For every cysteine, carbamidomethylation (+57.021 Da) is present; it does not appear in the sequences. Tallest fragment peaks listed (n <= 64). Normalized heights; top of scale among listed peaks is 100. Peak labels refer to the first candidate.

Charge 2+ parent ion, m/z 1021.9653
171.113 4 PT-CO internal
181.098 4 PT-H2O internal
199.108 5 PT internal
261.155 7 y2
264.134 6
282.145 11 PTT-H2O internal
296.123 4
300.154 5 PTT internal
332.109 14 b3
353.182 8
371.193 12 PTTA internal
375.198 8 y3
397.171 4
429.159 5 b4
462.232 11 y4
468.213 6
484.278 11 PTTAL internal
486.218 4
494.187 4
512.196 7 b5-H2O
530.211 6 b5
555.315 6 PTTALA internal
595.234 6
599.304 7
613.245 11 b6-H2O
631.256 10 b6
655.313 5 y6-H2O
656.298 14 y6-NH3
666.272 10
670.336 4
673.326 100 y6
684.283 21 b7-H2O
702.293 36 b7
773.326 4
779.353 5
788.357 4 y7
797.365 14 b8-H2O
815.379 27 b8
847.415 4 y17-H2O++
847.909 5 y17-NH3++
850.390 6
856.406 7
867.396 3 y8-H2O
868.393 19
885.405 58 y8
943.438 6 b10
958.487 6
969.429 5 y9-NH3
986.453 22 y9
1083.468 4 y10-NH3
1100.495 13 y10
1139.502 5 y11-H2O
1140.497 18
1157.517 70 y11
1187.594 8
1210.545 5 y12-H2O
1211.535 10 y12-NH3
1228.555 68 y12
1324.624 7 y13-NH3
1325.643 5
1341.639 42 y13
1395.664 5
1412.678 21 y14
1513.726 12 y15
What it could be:
- TDDPTTALAGNTPDPNSNNK (near certain)
Modified residues: none
Chemical formula: C82H131N25O36
Calculated monoisotopic mass: 2041.9189 Da
Intensity explained: 83%
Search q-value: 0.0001
Protein: FHA domain-containing protein (F7D13_09000, A0ABX6EHC4)
Position in protein: 409-428
Observed mass: 2041.916 Da
Residues whose order the peaks leave open: T1-D3, P15-N16, N19-K20

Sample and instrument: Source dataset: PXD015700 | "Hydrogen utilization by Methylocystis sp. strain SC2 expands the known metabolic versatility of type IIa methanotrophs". Sample species: Methylocystis hydrogenophila. The sample: strain: SC2; material: cells. Proteins were subjected to digestion with trypsin. MS instrument: Q Exactive.